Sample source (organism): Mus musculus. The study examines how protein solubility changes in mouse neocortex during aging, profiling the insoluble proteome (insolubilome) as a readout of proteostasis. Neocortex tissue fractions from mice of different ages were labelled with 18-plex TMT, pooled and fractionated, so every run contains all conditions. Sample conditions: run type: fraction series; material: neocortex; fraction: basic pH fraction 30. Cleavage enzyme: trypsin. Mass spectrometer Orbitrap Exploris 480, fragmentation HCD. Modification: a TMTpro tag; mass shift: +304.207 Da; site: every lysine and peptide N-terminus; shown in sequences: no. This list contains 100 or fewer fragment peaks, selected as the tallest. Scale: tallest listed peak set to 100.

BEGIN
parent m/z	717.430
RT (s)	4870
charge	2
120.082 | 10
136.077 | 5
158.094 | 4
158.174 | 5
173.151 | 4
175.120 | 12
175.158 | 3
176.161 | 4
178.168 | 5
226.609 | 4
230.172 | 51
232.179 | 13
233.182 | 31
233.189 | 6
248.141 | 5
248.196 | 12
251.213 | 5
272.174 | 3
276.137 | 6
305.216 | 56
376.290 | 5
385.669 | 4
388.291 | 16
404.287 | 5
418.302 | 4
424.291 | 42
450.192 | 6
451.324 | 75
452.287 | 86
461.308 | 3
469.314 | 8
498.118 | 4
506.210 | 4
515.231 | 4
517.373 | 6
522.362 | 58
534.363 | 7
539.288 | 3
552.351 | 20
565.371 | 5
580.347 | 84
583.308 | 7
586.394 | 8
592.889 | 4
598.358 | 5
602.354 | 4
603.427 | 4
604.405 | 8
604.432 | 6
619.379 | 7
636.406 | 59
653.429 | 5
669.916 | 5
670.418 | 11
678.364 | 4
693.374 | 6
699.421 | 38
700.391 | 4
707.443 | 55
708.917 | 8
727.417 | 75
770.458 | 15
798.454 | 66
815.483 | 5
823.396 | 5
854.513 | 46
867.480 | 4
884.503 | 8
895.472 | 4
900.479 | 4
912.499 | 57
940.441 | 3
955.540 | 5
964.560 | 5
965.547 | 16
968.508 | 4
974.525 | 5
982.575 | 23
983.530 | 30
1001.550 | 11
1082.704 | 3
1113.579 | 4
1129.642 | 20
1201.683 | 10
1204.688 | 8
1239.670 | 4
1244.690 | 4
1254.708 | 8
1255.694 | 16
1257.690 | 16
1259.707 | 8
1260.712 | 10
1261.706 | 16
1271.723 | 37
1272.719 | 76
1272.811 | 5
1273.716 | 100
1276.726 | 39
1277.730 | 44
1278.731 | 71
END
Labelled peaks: [(452.287, "b1"), (580.347, "b2"), (451.324, "y1"), (727.417, "b3"), (798.454, "b4"), (636.406, "y3"), (522.362, "y2"), (912.499, "b5"), (305.216, "whole tag"), (707.443, "y4"), (854.513, "y5"), (424.291, "a1"), (699.421, "a3"), (983.530, "b6"), (982.575, "y6"), (552.351, "a2"), (965.547, "y6-NH3"), (770.458, "a4"), (120.082, "F immonium"), (708.917, "parent-NH3^2+"), (884.503, "a5"), (619.379, "y3-NH3"), (276.137, "internal-QF"), (955.540, "a6"), (248.141, "internal-QF-CO"), (895.472, "b5-NH3")]
Proposed sequence: FQFANAK
Est. probability: 0.99
Mods: only the fixed ones | Molecular formula: C55[13C]14H106N12[15N]4O16 | Theoretical neutral mass: 1432.8324 Da | Share of listed intensity explained: 52% | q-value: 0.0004 | Protein match: Glutamyl aminopeptidase (Enpep, P16406) | Position in protein: 501-507 | Residues whose order the peaks leave open: none